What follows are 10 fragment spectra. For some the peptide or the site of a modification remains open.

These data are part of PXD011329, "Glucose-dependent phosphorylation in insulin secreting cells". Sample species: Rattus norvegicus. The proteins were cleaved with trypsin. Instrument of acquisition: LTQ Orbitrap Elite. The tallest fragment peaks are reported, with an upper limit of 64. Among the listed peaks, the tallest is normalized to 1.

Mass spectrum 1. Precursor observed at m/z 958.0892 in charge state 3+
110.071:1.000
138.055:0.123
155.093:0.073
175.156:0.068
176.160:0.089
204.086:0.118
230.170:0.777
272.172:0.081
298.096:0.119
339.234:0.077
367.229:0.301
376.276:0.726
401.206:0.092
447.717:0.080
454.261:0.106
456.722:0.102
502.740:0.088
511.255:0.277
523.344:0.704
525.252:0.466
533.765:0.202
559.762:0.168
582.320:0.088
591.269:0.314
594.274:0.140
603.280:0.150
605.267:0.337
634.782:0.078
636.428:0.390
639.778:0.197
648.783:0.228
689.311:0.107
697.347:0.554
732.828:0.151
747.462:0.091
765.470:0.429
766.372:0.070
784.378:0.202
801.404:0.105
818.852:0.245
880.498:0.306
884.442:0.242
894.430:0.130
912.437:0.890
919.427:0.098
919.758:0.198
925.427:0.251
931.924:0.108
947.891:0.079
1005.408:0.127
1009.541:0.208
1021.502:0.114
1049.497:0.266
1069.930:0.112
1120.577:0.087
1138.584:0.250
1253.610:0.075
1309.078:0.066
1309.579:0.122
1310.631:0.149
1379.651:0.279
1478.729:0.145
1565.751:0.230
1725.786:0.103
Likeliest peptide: [+229.1629]-HSQDSQHC[+57.0215]SVS[+79.9663]GDEEDELFK[+229.1629]
Probability correct: 70%
Could also be: [+229.1629]-HSQDSQHC[+57.0215]S[+79.9663]VSGDEEDELFK[+229.1629] - 30%
These differ only in where the modification sits.
Protein match: peptidylprolyl isomerase (Fkbp15, A0A8I6A7U0) | Protein positions: 1150-1169
Ions assigned for the leading candidate:
110.071:1.000 imm(H)
138.055:0.123 ?
155.093:0.073 ?
175.156:0.068 ?
176.160:0.089 ?
204.086:0.118 ?
230.170:0.777 whole tag
272.172:0.081 ?
298.096:0.119 internal HC[+57.0215]
339.234:0.077 a1
367.229:0.301 b1
376.276:0.726 y1
401.206:0.092 ?
447.717:0.080 b6-18(2+)
454.261:0.106 b2
456.722:0.102 b6(2+)
502.740:0.088 ?
511.255:0.277 ?
523.344:0.704 y2
525.252:0.466 b7(2+)
533.765:0.202 ?
559.762:0.168 ?
582.320:0.088 b3
591.269:0.314 ?
594.274:0.140 ?
603.280:0.150 ?
605.267:0.337 b8(2+)
634.782:0.078 ?
636.428:0.390 y3
639.778:0.197 b9-18(2+)
648.783:0.228 b9(2+)
689.311:0.107 b10-18(2+)
697.347:0.554 b4
732.828:0.151 b11-98(2+)
747.462:0.091 y4-18
765.470:0.429 y4
766.372:0.070 b5-18
784.378:0.202 b5
801.404:0.105 ?
818.852:0.245 b13-98(2+)
880.498:0.306 y5
884.442:0.242 a6
894.430:0.130 b6-18
912.437:0.890 b6
919.427:0.098 ?
919.758:0.198 ?
925.427:0.251 p-98(3+)
931.924:0.108 y14-98(2+)
947.891:0.079 b15-98(2+)
1005.408:0.127 b16-98(2+)
1009.541:0.208 y6
1021.502:0.114 a7
1049.497:0.266 b7
1069.930:0.112 b17-98(2+)
1120.577:0.087 y7-18
1138.584:0.250 y7
1253.610:0.075 y8
1309.078:0.066 ?
1309.579:0.122 ?
1310.631:0.149 y9
1379.651:0.279 y10-98
1478.729:0.145 y11-98
1565.751:0.230 y12-98
1725.786:0.103 y13-98

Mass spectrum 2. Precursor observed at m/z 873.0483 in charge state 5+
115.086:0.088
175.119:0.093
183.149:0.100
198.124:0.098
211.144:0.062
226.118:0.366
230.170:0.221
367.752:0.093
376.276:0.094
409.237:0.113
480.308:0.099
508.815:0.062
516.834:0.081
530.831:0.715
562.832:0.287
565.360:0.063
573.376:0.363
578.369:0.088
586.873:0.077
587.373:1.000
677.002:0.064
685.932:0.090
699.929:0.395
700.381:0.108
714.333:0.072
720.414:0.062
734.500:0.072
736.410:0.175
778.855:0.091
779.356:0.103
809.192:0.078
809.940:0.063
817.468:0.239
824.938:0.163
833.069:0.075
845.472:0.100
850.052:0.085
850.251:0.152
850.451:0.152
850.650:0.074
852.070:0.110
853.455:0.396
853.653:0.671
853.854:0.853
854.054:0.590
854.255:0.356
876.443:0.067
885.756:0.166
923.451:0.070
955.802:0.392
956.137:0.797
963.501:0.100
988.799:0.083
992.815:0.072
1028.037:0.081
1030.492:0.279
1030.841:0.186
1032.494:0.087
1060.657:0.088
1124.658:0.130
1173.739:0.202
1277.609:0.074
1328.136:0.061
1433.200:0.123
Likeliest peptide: [+229.1629]-FK[+229.1629]PQTIPQPLTGPGQADK[+229.1629]DEGS[+79.9663]RDPSQEAGTQGR
Probability correct: 85%
Could also be: something unlisted - 15%
Monoisotopic mass: 4360.2057 Da | Cleavages seen: 7 of 33 | Protein match: Opioid growth factor receptor (Ogfr, Q9QXY4) | Protein positions: 285-318
Ions assigned:
115.086:0.088 ?
175.119:0.093 y1
183.149:0.100 ?
198.124:0.098 ?
211.144:0.062 ?
226.118:0.366 ?
230.170:0.221 whole tag
367.752:0.093 b2(2+)
376.276:0.094 ?
409.237:0.113 ?
480.308:0.099 b4(2+)
508.815:0.062 ?
516.834:0.081 ?
530.831:0.715 b5(2+)
562.832:0.287 ?
565.360:0.063 ?
573.376:0.363 ?
578.369:0.088 b6-18(2+)
586.873:0.077 ?
587.373:1.000 b6(2+)
677.002:0.064 ?
685.932:0.090 ?
699.929:0.395 b8(2+)
700.381:0.108 ?
714.333:0.072 y14-98(2+)
720.414:0.062 ?
734.500:0.072 b2
736.410:0.175 ?
778.855:0.091 y15-98(2+)
779.356:0.103 y15-98(2+) M+1
809.192:0.078 ?
809.940:0.063 ?
817.468:0.239 ?
824.938:0.163 ?
833.069:0.075 ?
845.472:0.100 ?
850.052:0.085 ?
850.251:0.152 ?
850.451:0.152 ?
850.650:0.074 ?
852.070:0.110 ?
853.455:0.396 p-98(5+)
853.653:0.671 p-98(5+) M+1
853.854:0.853 p-98(5+) M+2
854.054:0.590 p-98(5+) M+3
854.255:0.356 ?
876.443:0.067 ?
885.756:0.166 ?
923.451:0.070 ?
955.802:0.392 ?
956.137:0.797 ?
963.501:0.100 ?
988.799:0.083 ?
992.815:0.072 ?
1028.037:0.081 ?
1030.492:0.279 y10
1030.841:0.186 ?
1032.494:0.087 ?
1060.657:0.088 b5
1124.658:0.130 ?
1173.739:0.202 b6
1277.609:0.074 y23-98(2+)
1328.136:0.061 y24-98(2+)
1433.200:0.123 y26-98(2+)

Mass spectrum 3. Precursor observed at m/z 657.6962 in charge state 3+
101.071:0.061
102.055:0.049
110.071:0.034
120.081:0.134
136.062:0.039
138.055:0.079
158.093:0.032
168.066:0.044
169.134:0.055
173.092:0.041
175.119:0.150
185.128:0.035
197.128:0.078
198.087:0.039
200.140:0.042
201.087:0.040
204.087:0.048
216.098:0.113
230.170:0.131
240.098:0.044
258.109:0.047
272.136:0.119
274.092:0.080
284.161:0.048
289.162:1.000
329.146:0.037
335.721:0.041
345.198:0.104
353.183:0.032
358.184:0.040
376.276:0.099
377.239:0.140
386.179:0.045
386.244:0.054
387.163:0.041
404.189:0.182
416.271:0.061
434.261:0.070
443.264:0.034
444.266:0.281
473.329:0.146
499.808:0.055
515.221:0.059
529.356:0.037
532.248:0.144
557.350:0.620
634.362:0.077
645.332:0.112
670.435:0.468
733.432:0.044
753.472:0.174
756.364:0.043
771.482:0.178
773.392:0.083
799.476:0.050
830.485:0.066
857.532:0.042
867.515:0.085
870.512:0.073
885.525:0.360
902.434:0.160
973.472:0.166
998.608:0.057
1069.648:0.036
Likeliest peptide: [+229.1629]-DVILTNLAEQLQNNR at M+1
Probability correct: 90%
Monoisotopic mass: 1969.0795 Da | Cleavages seen: 10 of 14
Ions assigned:
101.071:0.061 imm(Q)
102.055:0.049 imm(E)
110.071:0.034 ?
120.081:0.134 ?
136.062:0.039 ?
138.055:0.079 ?
158.093:0.032 y1-17
168.066:0.044 ?
169.134:0.055 ?
173.092:0.041 internal AE-28
175.119:0.150 y1
185.128:0.035 internal LA
197.128:0.078 ?
198.087:0.039 internal TN-18
200.140:0.042 ?
201.087:0.040 internal AE
204.087:0.048 ?
216.098:0.113 internal TN
230.170:0.131 whole tag
240.098:0.044 internal EQ-18
258.109:0.047 internal EQ
272.136:0.119 y2-17
274.092:0.080 ?
284.161:0.048 ?
289.162:1.000 y2
329.146:0.037 internal AEQ
335.721:0.041 ?
345.198:0.104 b1
353.183:0.032 ?
358.184:0.040 ?
376.276:0.099 ?
377.239:0.140 ?
386.179:0.045 y3-17
386.244:0.054 ?
387.163:0.041 ?
404.189:0.182 ?
416.271:0.061 a2
434.261:0.070 ?
443.264:0.034 ?
444.266:0.281 b2
473.329:0.146 ?
499.808:0.055 ?
515.221:0.059 ?
529.356:0.037 a3
532.248:0.144 ?
557.350:0.620 b3
634.362:0.077 ?
645.332:0.112 ?
670.435:0.468 b4
733.432:0.044 ?
753.472:0.174 b5-18
756.364:0.043 ?
771.482:0.178 b5
773.392:0.083 ?
799.476:0.050 ?
830.485:0.066 ?
857.532:0.042 a6
867.515:0.085 b6-18
870.512:0.073 ?
885.525:0.360 b6
902.434:0.160 ?
973.472:0.166 ?
998.608:0.057 b7
1069.648:0.036 b8

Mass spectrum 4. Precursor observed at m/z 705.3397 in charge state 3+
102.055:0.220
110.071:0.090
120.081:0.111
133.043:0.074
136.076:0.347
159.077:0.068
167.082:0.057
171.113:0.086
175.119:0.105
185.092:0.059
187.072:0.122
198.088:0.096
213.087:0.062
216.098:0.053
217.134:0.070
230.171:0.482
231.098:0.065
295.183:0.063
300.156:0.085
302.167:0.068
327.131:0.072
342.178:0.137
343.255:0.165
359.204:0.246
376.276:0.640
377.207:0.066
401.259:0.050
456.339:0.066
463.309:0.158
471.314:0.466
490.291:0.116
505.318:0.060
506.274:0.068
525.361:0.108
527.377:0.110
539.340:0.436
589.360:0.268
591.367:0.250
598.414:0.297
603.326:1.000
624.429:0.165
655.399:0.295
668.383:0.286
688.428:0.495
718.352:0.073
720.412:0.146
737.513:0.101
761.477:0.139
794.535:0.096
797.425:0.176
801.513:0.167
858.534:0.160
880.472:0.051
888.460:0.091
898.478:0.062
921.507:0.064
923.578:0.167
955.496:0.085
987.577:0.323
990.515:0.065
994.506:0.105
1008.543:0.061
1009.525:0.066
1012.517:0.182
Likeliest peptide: [+229.1629]-LQPSS[+79.9663]SSETGLDPFPSR
Probability correct: 40%
Could also be: [+229.1629]-LQPSSS[+79.9663]SETGLDPFPSR - 25%; [+229.1629]-LQPSSSS[+79.9663]ETGLDPFPSR - 15%; [+229.1629]-LQPSSSSET[+79.9663]GLDPFPSR - 10%
These differ only in where the modification sits.
Ions assigned for the leading candidate:
102.055:0.220 imm(E)
110.071:0.090 ?
120.081:0.111 imm(F)
133.043:0.074 ?
136.076:0.347 ?
159.077:0.068 ?
167.082:0.057 ?
171.113:0.086 ?
175.119:0.105 y1
185.092:0.059 ?
187.072:0.122 ?
198.088:0.096 ?
213.087:0.062 ?
216.098:0.053 ?
217.134:0.070 ?
230.171:0.482 whole tag
231.098:0.065 ?
295.183:0.063 ?
300.156:0.085 ?
302.167:0.068 y5(2+)
327.131:0.072 ?
342.178:0.137 y3-17
343.255:0.165 b1
359.204:0.246 y3
376.276:0.640 ?
377.207:0.066 ?
401.259:0.050 ?
456.339:0.066 ?
463.309:0.158 ?
471.314:0.466 b2
490.291:0.116 ?
505.318:0.060 ?
506.274:0.068 y4
525.361:0.108 ?
527.377:0.110 ?
539.340:0.436 ?
589.360:0.268 ?
591.367:0.250 ?
598.414:0.297 ?
603.326:1.000 y5
624.429:0.165 ?
655.399:0.295 b4
668.383:0.286 ?
688.428:0.495 ?
718.352:0.073 y6
720.412:0.146 ?
737.513:0.101 ?
761.477:0.139 ?
794.535:0.096 ?
797.425:0.176 ?
801.513:0.167 ?
858.534:0.160 ?
880.472:0.051 ?
888.460:0.091 y8
898.478:0.062 b7-98
921.507:0.064 ?
923.578:0.167 ?
955.496:0.085 ?
987.577:0.323 ?
990.515:0.065 ?
994.506:0.105 ?
1008.543:0.061 ?
1009.525:0.066 ?
1012.517:0.182 ?

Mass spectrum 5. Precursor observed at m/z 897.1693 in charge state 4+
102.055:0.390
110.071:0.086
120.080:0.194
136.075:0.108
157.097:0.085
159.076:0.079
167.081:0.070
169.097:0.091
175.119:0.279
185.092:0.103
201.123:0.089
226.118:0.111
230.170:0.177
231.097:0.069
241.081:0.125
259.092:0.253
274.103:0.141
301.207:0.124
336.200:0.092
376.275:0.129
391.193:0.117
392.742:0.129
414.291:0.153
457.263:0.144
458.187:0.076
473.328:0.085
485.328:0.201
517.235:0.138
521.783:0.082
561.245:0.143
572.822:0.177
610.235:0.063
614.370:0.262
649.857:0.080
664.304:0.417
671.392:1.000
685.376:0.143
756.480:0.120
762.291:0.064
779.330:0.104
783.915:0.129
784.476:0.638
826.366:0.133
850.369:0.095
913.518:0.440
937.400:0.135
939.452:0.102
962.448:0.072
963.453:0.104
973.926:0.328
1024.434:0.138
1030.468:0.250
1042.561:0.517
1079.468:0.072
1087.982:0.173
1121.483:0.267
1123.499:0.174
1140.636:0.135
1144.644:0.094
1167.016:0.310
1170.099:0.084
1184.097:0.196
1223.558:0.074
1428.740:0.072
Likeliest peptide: [+229.1629]-AIAEGIEELSADLPQREEGEPSSADFGS[+79.9663]SER
Probability correct: 90%
Could also be: [+229.1629]-AIAEGIEELSADLPQREEGEPSSADFGSS[+79.9663]ER - 5%
These differ only in where the modification sits.
Monoisotopic mass: 3584.6359 Da | Cleavages seen: 12 of 30 | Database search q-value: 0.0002 | Protein match: Rho GTPase-activating protein 27 (Arhgap27, Q6TLK4) | Protein positions: 587-617
Ions assigned for the leading candidate:
102.055:0.390 imm(E)
110.071:0.086 ?
120.080:0.194 imm(F)
136.075:0.108 ?
157.097:0.085 internal PS-28
159.076:0.079 internal SA
167.081:0.070 internal PS-18
169.097:0.091 ?
175.119:0.279 y1
185.092:0.103 internal PS
201.123:0.089 internal LS
226.118:0.111 internal PQ
230.170:0.177 whole tag
231.097:0.069 internal EE-28
241.081:0.125 internal EE-18
259.092:0.253 internal EE
274.103:0.141 internal SAD
301.207:0.124 b1
336.200:0.092 ?
376.275:0.129 ?
391.193:0.117 y3
392.742:0.129 ?
414.291:0.153 b2
457.263:0.144 ?
458.187:0.076 internal PSSAD
473.328:0.085 ?
485.328:0.201 b3
517.235:0.138 y5-98
521.783:0.082 ?
561.245:0.143 y11-98(2+)
572.822:0.177 ?
610.235:0.063 y11(2+)
614.370:0.262 b4
649.857:0.080 ?
664.304:0.417 y6-98
671.392:1.000 b5
685.376:0.143 ?
756.480:0.120 a6
762.291:0.064 ?
779.330:0.104 y7-98
783.915:0.129 ?
784.476:0.638 b6
826.366:0.133 ?
850.369:0.095 y8-98
913.518:0.440 b7
937.400:0.135 y9-98
939.452:0.102 ?
962.448:0.072 ?
963.453:0.104 ?
973.926:0.328 y18-98(2+)
1024.434:0.138 y10-98
1030.468:0.250 y19-98(2+)
1042.561:0.517 b8
1079.468:0.072 ?
1087.982:0.173 y20-98(2+)
1121.483:0.267 y11-98
1123.499:0.174 y21-98(2+)
1140.636:0.135 ?
1144.644:0.094 ?
1167.016:0.310 y22-98(2+)
1170.099:0.084 ?
1184.097:0.196 b20(2+)
1223.558:0.074 y23-98(2+)
1428.740:0.072 b12

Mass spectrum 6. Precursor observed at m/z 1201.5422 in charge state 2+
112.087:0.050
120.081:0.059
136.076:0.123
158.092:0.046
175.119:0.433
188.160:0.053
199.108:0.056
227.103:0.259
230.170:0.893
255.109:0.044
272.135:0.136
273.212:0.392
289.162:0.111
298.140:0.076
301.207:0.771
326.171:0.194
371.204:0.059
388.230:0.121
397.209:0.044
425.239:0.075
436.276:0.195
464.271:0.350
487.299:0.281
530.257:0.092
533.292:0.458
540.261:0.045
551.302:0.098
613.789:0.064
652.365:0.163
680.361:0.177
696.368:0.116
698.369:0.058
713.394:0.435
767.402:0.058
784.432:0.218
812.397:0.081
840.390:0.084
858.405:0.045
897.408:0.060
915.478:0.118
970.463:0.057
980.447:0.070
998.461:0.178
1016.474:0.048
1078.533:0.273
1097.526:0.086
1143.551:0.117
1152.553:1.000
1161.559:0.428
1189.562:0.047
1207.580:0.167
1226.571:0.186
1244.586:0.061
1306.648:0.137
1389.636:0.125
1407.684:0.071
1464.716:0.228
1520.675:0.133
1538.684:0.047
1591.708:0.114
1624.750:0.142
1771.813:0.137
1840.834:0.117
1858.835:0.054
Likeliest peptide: [+229.1629]-AYS[+79.9663]FC[+57.0215]GTVEYMAPEVVNR
Probability correct: 99%
Monoisotopic mass: 2401.0687 Da | Cleavages seen: 16 of 17
Ions assigned:
112.087:0.050 imm(R-17)
120.081:0.059 imm(F)
136.076:0.123 imm(Y)
158.092:0.046 y1-17
175.119:0.433 y1
188.160:0.053 ?
199.108:0.056 internal PE-28
227.103:0.259 internal PE
230.170:0.893 whole tag
255.109:0.044 ?
272.135:0.136 y2-17
273.212:0.392 a1
289.162:0.111 y2
298.140:0.076 internal APE
301.207:0.771 b1
326.171:0.194 internal PEV
371.204:0.059 y3-17
388.230:0.121 y3
397.209:0.044 internal APEV
425.239:0.075 internal PEVV
436.276:0.195 a2
464.271:0.350 b2
487.299:0.281 y4
530.257:0.092 ?
533.292:0.458 b3-98
540.261:0.045 ?
551.302:0.098 ?
613.789:0.064 ?
652.365:0.163 ?
680.361:0.177 b4-98
696.368:0.116 y6-17
698.369:0.058 ?
713.394:0.435 y6
767.402:0.058 y7-17
784.432:0.218 y7
812.397:0.081 ?
840.390:0.084 b5-98
858.405:0.045 ?
897.408:0.060 b6-98
915.478:0.118 y8
970.463:0.057 ?
980.447:0.070 ?
998.461:0.178 b7-98
1016.474:0.048 ?
1078.533:0.273 y9
1097.526:0.086 b8-98
1143.551:0.117 ?
1152.553:1.000 p-98(2+)
1161.559:0.428 ?
1189.562:0.047 y10-18
1207.580:0.167 y10
1226.571:0.186 b9-98
1244.586:0.061 ?
1306.648:0.137 y11
1389.636:0.125 b10-98
1407.684:0.071 y12
1464.716:0.228 y13
1520.675:0.133 b11-98
1538.684:0.047 ?
1591.708:0.114 b12-98
1624.750:0.142 y14
1771.813:0.137 y15
1840.834:0.117 y16-98
1858.835:0.054 ?

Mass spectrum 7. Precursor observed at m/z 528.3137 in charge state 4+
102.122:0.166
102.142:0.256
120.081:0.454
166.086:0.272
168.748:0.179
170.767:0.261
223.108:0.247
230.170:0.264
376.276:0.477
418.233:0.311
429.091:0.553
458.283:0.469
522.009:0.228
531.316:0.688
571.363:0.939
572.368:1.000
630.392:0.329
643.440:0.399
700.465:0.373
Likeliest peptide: [+229.1629]-MGLVDQLVDPLGPGIK[+229.1629]
Probability correct: 90%
Monoisotopic mass: 2109.2273 Da | Cleavages seen: 6 of 15 | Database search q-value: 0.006 | Protein match: Trifunctional enzyme subunit alpha, mitochondrial (Hadha, Q64428) | Protein positions: 215-230
Ions assigned:
102.122:0.166 ?
102.142:0.256 ?
120.081:0.454 ?
166.086:0.272 ?
168.748:0.179 ?
170.767:0.261 ?
223.108:0.247 ?
230.170:0.264 whole tag
376.276:0.477 y1
418.233:0.311 b2
429.091:0.553 ?
458.283:0.469 ?
522.009:0.228 ?
531.316:0.688 b3
571.363:0.939 ?
572.368:1.000 ?
630.392:0.329 b4
643.440:0.399 y4
700.465:0.373 y5

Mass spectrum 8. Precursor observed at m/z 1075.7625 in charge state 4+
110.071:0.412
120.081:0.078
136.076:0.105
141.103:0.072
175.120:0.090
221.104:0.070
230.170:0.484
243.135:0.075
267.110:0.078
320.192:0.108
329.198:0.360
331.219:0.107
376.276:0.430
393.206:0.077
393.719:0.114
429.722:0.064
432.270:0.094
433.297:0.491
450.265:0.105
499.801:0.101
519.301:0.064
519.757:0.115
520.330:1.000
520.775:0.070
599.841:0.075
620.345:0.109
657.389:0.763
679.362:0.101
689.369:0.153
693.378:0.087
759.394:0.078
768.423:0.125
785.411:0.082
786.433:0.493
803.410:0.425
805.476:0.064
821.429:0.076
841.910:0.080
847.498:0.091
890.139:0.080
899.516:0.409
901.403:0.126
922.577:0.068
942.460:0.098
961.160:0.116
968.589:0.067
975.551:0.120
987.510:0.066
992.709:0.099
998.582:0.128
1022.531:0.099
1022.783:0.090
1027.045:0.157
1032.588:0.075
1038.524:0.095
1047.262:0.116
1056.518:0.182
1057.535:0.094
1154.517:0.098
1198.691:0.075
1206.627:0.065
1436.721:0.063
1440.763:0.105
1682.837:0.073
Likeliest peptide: [+229.1629]-TTSTS[+79.9663]NPSS[+79.9663]PAPDWYK[+229.1629]DFVTDADAEVLEHSGK[+229.1629]
Probability correct: 75%
Could also be: [+229.1629]-TTSTS[+79.9663]NPS[+79.9663]SPAPDWYK[+229.1629]DFVTDADAEVLEHSGK[+229.1629] - 5%; something unlisted - 20%
These differ only in where the modification sits.
Ions assigned for the leading candidate:
110.071:0.412 imm(H)
120.081:0.078 imm(F)
136.076:0.105 imm(Y)
141.103:0.072 ?
175.120:0.090 ?
221.104:0.070 ?
230.170:0.484 whole tag
243.135:0.075 internal LE
267.110:0.078 internal EH
320.192:0.108 y4-18(2+)
329.198:0.360 y4(2+)
331.219:0.107 b1
376.276:0.430 y1
393.206:0.077 ?
393.719:0.114 y5(2+)
429.722:0.064 ?
432.270:0.094 b2
433.297:0.491 y2
450.265:0.105 y6(2+)
499.801:0.101 y7(2+)
519.301:0.064 b3
519.757:0.115 ?
520.330:1.000 y3
520.775:0.070 ?
599.841:0.075 y9(2+)
620.345:0.109 b4
657.389:0.763 y4
679.362:0.101 ?
689.369:0.153 b5-98
693.378:0.087 ?
759.394:0.078 ?
768.423:0.125 y5-18
785.411:0.082 ?
786.433:0.493 y5
803.410:0.425 b6-98
805.476:0.064 ?
821.429:0.076 ?
841.910:0.080 ?
847.498:0.091 ?
890.139:0.080 y19(3+)
899.516:0.409 y6
901.403:0.126 ?
922.577:0.068 ?
942.460:0.098 ?
961.160:0.116 ?
968.589:0.067 ?
975.551:0.120 ?
987.510:0.066 b8-98
992.709:0.099 ?
998.582:0.128 y7
1022.531:0.099 ?
1022.783:0.090 ?
1027.045:0.157 ?
1032.588:0.075 ?
1038.524:0.095 ?
1047.262:0.116 ?
1056.518:0.182 ?
1057.535:0.094 ?
1154.517:0.098 ?
1198.691:0.075 ?
1206.627:0.065 ?
1436.721:0.063 ?
1440.763:0.105 ?
1682.837:0.073 y14-17

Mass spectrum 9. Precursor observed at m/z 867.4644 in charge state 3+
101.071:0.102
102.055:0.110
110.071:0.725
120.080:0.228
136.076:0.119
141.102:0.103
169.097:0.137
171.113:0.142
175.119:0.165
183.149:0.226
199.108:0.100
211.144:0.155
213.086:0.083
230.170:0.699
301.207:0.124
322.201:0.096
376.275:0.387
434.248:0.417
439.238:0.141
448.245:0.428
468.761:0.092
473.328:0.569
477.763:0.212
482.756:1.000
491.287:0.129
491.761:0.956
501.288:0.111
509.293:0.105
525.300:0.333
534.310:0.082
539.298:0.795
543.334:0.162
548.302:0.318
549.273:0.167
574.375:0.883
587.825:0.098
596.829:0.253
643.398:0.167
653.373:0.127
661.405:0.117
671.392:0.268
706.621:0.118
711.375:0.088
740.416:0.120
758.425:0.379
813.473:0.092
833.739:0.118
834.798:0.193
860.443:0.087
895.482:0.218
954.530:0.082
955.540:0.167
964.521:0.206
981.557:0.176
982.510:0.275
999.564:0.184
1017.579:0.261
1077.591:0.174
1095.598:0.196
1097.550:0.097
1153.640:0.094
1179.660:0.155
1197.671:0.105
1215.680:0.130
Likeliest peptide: [+229.1629]-ALEQSHSLPLPTPASTS[+79.9663]PTK[+229.1629]
Probability correct: 70%
Could also be: [+229.1629]-ALEQSHSLPLPTPAS[+79.9663]TSPTK[+229.1629] - 15%; [+229.1629]-ALEQSHSLPLPT[+79.9663]PASTSPTK[+229.1629] - 5%; [+229.1629]-ALEQSHSLPLPTPAST[+79.9663]SPTK[+229.1629] - 5%
These differ only in where the modification sits.
Protein match: Guanine nucleotide exchange factor DBS (Mcf2l, Q63406) | Protein positions: 960-979
Ions assigned for the leading candidate:
101.071:0.102 imm(Q)
102.055:0.110 imm(E)
110.071:0.725 imm(H)
120.080:0.228 ?
136.076:0.119 ?
141.102:0.103 internal PA-28
169.097:0.137 internal PA
171.113:0.142 internal PT-28
175.119:0.165 ?
183.149:0.226 internal LP-28
199.108:0.100 internal PT
211.144:0.155 internal LP
213.086:0.083 ?
230.170:0.699 whole tag
301.207:0.124 b1
322.201:0.096 y4-98(2+)
376.275:0.387 y1
434.248:0.417 ?
439.238:0.141 b6-18(2+)
448.245:0.428 b6(2+)
468.761:0.092 ?
473.328:0.569 ?
477.763:0.212 ?
482.756:1.000 b7-18(2+)
491.287:0.129 ?
491.761:0.956 b7(2+)
501.288:0.111 ?
509.293:0.105 ?
525.300:0.333 ?
534.310:0.082 ?
539.298:0.795 b8-18(2+)
543.334:0.162 b3
548.302:0.318 b8(2+)
549.273:0.167 y8(2+)
574.375:0.883 y3
587.825:0.098 b9-18(2+)
596.829:0.253 b9(2+)
643.398:0.167 y4-98
653.373:0.127 b10(2+)
661.405:0.117 ?
671.392:0.268 b4
706.621:0.118 ?
711.375:0.088 ?
740.416:0.120 b5-18
758.425:0.379 b5
813.473:0.092 ?
833.739:0.118 ?
834.798:0.193 p-98(3+)
860.443:0.087 ?
895.482:0.218 b6
954.530:0.082 ?
955.540:0.167 ?
964.521:0.206 ?
981.557:0.176 ?
982.510:0.275 b7
999.564:0.184 y8-98
1017.579:0.261 ?
1077.591:0.174 b8-18
1095.598:0.196 b8
1097.550:0.097 y8
1153.640:0.094 ?
1179.660:0.155 ?
1197.671:0.105 y10-98
1215.680:0.130 ?

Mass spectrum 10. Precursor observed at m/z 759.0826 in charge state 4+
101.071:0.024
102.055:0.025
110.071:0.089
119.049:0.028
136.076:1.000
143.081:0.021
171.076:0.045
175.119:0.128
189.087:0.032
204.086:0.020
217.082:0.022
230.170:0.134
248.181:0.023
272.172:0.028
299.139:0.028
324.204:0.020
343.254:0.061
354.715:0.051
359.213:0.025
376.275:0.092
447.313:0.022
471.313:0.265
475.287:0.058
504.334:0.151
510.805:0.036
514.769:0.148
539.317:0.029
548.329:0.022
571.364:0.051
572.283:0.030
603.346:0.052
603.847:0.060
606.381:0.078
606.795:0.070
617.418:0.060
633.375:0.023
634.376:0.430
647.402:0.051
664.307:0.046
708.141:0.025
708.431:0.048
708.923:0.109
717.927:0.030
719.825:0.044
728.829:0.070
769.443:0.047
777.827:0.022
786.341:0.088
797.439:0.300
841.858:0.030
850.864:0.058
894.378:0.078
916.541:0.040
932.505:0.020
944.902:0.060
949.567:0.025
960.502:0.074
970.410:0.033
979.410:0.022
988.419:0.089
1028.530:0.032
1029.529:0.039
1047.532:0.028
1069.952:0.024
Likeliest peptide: [+229.1629]-LQYYYSTSEDEDS[+79.9663]DHEDK[+229.1629]DR
Probability correct: 99%
Monoisotopic mass: 3032.2966 Da | Cleavages seen: 10 of 19 | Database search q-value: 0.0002
Ions assigned:
101.071:0.024 imm(Q)
102.055:0.025 imm(E)
110.071:0.089 imm(H)
119.049:0.028 ?
136.076:1.000 imm(Y)
143.081:0.021 ?
171.076:0.045 internal ST-18
175.119:0.128 y1
189.087:0.032 internal ST
204.086:0.020 ?
217.082:0.022 internal SE
230.170:0.134 whole tag
248.181:0.023 ?
272.172:0.028 ?
299.139:0.028 ?
324.204:0.020 y3(2+)
343.254:0.061 b1
354.715:0.051 ?
359.213:0.025 ?
376.275:0.092 ?
447.313:0.022 ?
471.313:0.265 b2
475.287:0.058 ?
504.334:0.151 ?
510.805:0.036 ?
514.769:0.148 y6(2+)
539.317:0.029 ?
548.329:0.022 ?
571.364:0.051 ?
572.283:0.030 y7(2+)
603.346:0.052 ?
603.847:0.060 ?
606.381:0.078 a3
606.795:0.070 y8-98(2+)
617.418:0.060 ?
633.375:0.023 ?
634.376:0.430 b3
647.402:0.051 y3
664.307:0.046 y9-98(2+)
708.141:0.025 ?
708.431:0.048 ?
708.923:0.109 ?
717.927:0.030 ?
719.825:0.044 ?
728.829:0.070 y10-98(2+)
769.443:0.047 a4
777.827:0.022 ?
786.341:0.088 y11-98(2+)
797.439:0.300 b4
841.858:0.030 ?
850.864:0.058 y12-98(2+)
894.378:0.078 y13-98(2+)
916.541:0.040 ?
932.505:0.020 a5
944.902:0.060 y14-98(2+)
949.567:0.025 ?
960.502:0.074 b5
970.410:0.033 ?
979.410:0.022 ?
988.419:0.089 y15-98(2+)
1028.530:0.032 y6
1029.529:0.039 b6-18
1047.532:0.028 b6
1069.952:0.024 y16-98(2+)